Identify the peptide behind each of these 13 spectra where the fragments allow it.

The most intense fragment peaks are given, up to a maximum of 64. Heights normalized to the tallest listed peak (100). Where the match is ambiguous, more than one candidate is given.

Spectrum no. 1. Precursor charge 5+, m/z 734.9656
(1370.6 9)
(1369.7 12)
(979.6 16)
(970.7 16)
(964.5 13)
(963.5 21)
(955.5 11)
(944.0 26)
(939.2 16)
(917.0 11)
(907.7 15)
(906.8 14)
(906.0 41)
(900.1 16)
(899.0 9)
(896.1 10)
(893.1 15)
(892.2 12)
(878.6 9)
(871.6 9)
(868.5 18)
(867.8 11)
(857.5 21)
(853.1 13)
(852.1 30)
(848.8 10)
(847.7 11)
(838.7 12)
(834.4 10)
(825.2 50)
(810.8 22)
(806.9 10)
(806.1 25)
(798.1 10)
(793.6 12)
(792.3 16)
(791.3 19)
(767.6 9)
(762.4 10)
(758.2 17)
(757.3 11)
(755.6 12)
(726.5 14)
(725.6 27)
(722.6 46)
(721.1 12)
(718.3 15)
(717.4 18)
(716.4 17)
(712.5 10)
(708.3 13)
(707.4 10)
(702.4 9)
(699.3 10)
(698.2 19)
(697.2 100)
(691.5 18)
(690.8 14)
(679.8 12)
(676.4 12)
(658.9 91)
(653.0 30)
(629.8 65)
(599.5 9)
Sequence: unidentified
Measured neutral mass: 3669.792 Da

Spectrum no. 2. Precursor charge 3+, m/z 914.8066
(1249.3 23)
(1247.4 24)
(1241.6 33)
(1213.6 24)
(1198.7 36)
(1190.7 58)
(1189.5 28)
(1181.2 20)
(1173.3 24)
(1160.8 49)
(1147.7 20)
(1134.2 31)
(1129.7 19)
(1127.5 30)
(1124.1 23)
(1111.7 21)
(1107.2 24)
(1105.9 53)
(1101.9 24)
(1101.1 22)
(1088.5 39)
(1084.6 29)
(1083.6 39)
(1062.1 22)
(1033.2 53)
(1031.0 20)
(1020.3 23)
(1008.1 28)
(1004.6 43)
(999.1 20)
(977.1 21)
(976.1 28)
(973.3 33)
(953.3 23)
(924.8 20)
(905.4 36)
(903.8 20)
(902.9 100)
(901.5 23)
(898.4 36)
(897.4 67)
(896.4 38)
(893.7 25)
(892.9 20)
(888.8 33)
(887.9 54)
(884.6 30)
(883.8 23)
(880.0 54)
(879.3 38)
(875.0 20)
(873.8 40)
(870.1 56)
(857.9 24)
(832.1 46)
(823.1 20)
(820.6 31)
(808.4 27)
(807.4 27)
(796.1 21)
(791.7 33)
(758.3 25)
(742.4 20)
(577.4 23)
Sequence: DNETHIPGVYEEVVGVVNITTLTSR, high, 90%
Theoretical neutral mass: 2741.3872 Da; Measured neutral mass: 2741.398 Da; Order not shown by the fragments: D1-P7, G8-V13, T23-R25
Peak labels: 577.4: y5; 742.4: b13++; 791.7: y7; 807.4: b7; 820.6: b15++; 870.1: b16++; 905.4: y8; 1004.6: y9; 1033.2: b19++; 1083.6: b20++; 1134.2: b21++; 1160.8: y11; 1190.7: b22++

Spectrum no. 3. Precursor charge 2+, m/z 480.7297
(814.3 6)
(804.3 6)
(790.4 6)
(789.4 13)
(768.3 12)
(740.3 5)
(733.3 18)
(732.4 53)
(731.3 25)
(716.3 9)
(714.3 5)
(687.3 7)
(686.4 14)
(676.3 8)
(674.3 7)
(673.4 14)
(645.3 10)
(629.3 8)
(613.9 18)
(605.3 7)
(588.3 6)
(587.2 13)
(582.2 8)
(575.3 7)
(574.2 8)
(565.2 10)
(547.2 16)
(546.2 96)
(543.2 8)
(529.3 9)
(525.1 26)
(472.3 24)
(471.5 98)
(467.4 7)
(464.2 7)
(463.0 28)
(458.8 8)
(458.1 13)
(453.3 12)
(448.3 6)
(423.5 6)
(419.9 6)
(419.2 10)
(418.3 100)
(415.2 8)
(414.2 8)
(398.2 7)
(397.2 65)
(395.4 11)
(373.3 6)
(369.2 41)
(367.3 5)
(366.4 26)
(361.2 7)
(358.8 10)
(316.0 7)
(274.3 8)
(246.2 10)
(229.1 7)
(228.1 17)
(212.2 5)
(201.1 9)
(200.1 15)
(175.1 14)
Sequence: EDAVQGWR, high, 95%
Theoretical neutral mass: 959.4461 Da; Measured neutral mass: 959.445 Da; Order not shown by the fragments: E1-D2
Peak labels: 175.1: y1; 316.0: b3; 358.8: y6++; 361.2: y2; 397.2: b4-H2O; 398.2: b4-H2O isotope; 415.2: b4; 418.3: y3; 419.2: y3 isotope; 471.5: precursor-H2O++; 525.1: b5-H2O; 529.3: y4-NH3; 543.2: b5; 546.2: y4; 547.2: y4 isotope; 582.2: b6-H2O; 645.3: y5; 716.3: y6; 768.3: b7-H2O; 814.3: y7-NH3

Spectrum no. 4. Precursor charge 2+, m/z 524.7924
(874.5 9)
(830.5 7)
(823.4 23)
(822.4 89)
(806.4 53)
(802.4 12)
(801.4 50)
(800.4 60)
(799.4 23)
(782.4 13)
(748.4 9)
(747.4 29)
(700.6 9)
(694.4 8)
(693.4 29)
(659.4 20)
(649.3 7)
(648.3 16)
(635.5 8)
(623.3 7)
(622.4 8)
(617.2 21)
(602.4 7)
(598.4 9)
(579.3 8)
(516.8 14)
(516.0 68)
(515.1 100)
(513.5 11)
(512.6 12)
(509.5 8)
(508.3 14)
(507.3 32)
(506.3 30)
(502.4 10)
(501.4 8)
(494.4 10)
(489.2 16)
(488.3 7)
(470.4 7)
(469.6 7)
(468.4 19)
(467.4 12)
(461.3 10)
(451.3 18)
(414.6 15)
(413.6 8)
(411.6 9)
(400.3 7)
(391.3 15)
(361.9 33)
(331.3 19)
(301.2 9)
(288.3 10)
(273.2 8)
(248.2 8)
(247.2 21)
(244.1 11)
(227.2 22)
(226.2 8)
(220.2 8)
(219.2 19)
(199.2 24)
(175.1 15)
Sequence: LLENQYIR, very high, 99%
Theoretical neutral mass: 1047.5713 Da; Measured neutral mass: 1047.570 Da; Order not shown by the fragments: none
Peak labels: 175.1: y1; 199.2: a2; 227.2: b2; 288.3: y2; 451.3: y3; 468.4: y7++; 470.4: b4; 579.3: y4; 598.4: b5; 693.4: y5; 694.4: y5 isotope; 822.4: y6; 823.4: y6 isotope; 874.5: b7

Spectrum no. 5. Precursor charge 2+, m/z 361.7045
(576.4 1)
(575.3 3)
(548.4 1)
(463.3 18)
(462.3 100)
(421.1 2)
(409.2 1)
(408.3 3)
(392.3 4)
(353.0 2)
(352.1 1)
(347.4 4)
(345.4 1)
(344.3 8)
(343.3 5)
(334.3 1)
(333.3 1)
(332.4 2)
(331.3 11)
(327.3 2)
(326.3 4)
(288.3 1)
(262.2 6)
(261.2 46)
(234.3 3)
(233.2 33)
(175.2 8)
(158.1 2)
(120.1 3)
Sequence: no reliable match
Measured neutral mass: 721.394 Da

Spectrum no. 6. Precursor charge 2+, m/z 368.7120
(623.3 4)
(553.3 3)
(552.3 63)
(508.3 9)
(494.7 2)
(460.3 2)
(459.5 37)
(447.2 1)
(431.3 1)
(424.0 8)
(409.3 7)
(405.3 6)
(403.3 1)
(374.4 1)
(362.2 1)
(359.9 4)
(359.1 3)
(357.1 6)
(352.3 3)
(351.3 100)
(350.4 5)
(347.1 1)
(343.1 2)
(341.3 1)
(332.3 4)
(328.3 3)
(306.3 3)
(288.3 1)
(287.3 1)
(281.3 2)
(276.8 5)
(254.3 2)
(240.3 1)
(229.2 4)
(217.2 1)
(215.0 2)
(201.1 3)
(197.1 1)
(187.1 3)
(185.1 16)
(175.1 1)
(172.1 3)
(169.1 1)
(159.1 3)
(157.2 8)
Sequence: unassigned
Measured neutral mass: 735.409 Da

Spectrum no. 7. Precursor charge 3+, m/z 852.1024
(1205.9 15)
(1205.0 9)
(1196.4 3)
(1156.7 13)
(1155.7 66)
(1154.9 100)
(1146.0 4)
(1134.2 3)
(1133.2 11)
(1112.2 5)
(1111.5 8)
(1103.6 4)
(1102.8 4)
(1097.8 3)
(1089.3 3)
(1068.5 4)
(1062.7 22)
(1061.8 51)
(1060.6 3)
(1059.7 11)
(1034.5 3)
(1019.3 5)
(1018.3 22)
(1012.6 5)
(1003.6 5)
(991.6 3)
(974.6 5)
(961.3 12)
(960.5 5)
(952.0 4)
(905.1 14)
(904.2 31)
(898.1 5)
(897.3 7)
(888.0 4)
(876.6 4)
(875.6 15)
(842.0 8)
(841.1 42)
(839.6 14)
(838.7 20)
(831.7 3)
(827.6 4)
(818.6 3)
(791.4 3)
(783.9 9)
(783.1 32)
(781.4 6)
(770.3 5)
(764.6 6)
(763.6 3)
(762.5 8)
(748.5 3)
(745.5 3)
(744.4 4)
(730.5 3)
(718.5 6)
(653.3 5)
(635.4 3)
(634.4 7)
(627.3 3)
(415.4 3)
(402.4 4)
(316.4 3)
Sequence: no peptide assigned
Measured neutral mass: 2553.285 Da

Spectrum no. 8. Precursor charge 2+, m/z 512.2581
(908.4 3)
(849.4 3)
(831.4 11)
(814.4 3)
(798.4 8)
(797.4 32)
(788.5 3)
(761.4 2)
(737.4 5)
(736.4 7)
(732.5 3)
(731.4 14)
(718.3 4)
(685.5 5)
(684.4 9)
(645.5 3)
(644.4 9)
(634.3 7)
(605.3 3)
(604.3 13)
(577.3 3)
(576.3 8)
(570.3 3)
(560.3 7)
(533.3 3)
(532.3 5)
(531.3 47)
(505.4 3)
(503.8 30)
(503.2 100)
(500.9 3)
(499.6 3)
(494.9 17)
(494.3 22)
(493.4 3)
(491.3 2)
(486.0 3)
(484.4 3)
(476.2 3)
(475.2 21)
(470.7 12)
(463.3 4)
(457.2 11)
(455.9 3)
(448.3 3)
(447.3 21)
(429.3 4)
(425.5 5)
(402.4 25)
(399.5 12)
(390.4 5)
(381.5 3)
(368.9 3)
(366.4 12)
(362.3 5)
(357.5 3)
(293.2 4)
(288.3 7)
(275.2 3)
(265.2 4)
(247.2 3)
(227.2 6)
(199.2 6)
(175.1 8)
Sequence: EYSLENIR, very high, 99%
Theoretical neutral mass: 1022.5033 Da; Measured neutral mass: 1022.502 Da; Order not shown by the fragments: E1-Y2
Peak labels: 175.1: y1; 265.2: a2; 275.2: b2-H2O; 288.3: y2; 293.2: b2; 362.3: b3-H2O; 366.4: y6++; 402.4: y3; 475.2: b4-H2O; 476.2: b4-H2O isotope; 493.4: b4; 503.2: precursor-H2O++; 531.3: y4; 532.3: y4 isotope; 604.3: b5-H2O; 605.3: b5-H2O isotope; 644.4: y5; 645.5: y5 isotope; 718.3: b6-H2O; 731.4: y6; 732.5: y6 isotope; 736.4: b6; 831.4: b7-H2O; 849.4: b7

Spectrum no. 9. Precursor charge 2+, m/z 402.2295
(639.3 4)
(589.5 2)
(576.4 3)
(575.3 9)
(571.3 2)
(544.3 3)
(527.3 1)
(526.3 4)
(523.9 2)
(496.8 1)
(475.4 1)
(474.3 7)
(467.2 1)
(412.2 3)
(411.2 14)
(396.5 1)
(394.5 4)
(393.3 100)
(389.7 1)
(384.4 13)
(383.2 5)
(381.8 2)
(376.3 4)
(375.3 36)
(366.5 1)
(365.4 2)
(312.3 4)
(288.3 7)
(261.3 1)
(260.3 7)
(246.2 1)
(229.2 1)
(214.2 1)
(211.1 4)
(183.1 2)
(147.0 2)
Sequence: EVTVDLK, high, 90%
Theoretical neutral mass: 802.4436 Da; Measured neutral mass: 802.444 Da; Order not shown by the fragments: E1-V2
Peak labels: 147.0: y1; 211.1: b2-H2O; 260.3: y2; 288.3: y5++; 312.3: b3-H2O; 375.3: y3; 376.3: y3 isotope; 393.3: precursor-H2O++; 411.2: b4-H2O; 412.2: b4-H2O isotope; 474.3: y4; 475.4: y4 isotope; 526.3: b5-H2O; 527.3: b5-H2O isotope; 544.3: b5; 575.3: y5; 576.4: y5 isotope; 639.3: b6-H2O

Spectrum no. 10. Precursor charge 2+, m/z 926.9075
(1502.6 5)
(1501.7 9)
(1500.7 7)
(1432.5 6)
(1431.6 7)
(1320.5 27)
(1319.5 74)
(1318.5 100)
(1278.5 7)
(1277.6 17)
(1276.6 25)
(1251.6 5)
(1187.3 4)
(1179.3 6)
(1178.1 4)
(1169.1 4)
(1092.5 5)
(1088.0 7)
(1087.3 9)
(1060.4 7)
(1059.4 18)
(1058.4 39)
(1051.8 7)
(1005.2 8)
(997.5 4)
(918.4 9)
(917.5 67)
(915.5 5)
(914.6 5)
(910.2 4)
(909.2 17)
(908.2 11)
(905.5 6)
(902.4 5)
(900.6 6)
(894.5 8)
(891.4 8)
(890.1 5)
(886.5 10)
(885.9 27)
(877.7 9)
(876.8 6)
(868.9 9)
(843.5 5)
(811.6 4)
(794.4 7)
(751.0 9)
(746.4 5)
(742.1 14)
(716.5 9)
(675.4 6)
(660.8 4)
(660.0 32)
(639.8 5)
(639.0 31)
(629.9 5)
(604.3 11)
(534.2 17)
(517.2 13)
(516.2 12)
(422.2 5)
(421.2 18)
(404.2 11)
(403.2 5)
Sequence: unidentified
Measured neutral mass: 1851.800 Da

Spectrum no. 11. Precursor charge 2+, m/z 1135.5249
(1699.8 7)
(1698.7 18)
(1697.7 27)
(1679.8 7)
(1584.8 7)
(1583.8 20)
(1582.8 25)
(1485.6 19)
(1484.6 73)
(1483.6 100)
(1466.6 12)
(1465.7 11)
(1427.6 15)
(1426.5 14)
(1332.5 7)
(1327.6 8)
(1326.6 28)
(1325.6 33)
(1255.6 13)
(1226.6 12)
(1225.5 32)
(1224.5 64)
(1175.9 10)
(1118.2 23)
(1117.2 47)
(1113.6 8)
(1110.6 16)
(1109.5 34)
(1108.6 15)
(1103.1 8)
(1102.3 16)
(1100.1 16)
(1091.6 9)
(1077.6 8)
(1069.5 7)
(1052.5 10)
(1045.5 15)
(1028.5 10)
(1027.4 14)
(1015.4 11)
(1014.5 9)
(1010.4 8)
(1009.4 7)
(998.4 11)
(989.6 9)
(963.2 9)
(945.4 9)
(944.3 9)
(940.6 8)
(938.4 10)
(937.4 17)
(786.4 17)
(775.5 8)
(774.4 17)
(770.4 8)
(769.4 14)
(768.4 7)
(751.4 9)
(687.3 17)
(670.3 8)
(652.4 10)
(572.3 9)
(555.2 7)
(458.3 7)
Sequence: none found
Measured neutral mass: 2269.035 Da

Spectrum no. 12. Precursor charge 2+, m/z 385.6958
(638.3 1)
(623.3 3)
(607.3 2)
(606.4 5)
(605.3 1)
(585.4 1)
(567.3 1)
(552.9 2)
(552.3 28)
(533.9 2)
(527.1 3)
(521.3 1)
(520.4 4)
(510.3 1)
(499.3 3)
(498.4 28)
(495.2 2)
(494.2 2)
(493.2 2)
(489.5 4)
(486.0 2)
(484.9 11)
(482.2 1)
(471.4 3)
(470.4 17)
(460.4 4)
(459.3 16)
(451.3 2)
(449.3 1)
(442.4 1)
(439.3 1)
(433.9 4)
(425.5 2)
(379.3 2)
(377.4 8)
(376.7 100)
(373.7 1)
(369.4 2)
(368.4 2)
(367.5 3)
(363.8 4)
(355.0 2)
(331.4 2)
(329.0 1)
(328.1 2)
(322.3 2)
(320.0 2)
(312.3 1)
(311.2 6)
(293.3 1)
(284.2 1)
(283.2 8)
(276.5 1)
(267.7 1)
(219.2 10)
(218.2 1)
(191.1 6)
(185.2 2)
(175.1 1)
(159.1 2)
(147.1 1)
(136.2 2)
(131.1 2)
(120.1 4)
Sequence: MSGYGKK, very low, 35%
Measured neutral mass: 769.377 Da
Peak labels: 191.1: a2; 219.2: b2; 376.7: precursor-H2O++; 495.2: y4; 552.3: y5; 606.4: b6-H2O

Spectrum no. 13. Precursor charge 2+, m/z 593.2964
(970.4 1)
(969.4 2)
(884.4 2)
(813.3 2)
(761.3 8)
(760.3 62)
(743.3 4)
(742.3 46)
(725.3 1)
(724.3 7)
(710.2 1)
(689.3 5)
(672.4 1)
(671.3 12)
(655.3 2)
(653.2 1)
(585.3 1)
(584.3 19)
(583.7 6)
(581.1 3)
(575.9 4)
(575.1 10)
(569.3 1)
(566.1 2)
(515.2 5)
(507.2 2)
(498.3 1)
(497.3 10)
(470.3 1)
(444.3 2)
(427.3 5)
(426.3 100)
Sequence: unidentified
Measured neutral mass: 1184.578 Da

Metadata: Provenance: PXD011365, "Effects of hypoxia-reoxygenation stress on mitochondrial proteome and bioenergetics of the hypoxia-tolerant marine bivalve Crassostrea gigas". Sample source (organism): Magallana gigas. Enzyme used for proteolysis: trypsin. Low-resolution MS/MS; allow 0.5 m/z on fragment masses.